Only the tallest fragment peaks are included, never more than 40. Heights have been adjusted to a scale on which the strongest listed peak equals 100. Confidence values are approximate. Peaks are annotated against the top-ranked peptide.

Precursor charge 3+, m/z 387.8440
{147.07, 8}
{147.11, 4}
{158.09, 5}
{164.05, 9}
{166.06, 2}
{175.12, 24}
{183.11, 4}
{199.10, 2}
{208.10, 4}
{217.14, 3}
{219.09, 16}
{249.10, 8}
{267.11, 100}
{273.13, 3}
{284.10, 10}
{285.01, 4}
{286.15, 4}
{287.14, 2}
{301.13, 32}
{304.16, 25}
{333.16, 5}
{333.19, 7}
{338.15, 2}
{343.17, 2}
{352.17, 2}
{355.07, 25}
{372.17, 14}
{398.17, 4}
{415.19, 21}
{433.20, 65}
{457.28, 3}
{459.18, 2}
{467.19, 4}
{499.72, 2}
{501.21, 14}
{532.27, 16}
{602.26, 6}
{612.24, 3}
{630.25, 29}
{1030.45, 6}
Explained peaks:
175.12  y1+ +R
304.16  y2+ +E
433.20  y3+ +E
532.27  y4+ +V
301.13  b2+ +YH
372.17  b3+ +A
501.21  b4+ +E
630.25  b5+ +E
158.09  y1-NH3+
286.15  y2-H2O+
287.14  y2-NH3+
415.19  y3-H2O+
208.10  y3-H2O++
612.24  b5-H2O+
273.13  a2+
602.26  a5+
338.15  HAE internal
467.19  HAEE internal
Candidate sequences: {"YHAEEVEER": "99%"}
Mods: none
Formula: C49H72N14O19
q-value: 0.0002
From protein: Zinc finger CCHC domain-containing protein 8 (Zcchc8, Q9CYA6)
Residues: 277-285
Protein's organism: Mus musculus
Order not shown by the fragments: Y1-H2

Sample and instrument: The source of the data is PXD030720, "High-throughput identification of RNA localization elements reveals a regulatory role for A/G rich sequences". Sample species: Mus musculus. Sample conditions: material: RNA pull-down eluate from differentiated neuronal cell lysate; extract: desthiobiotinylated RNA affinity purification. The digesting enzyme was trypsin. The instrument was Q Exactive HF. The software merged each recognised isotope cluster into one peak at charge 1.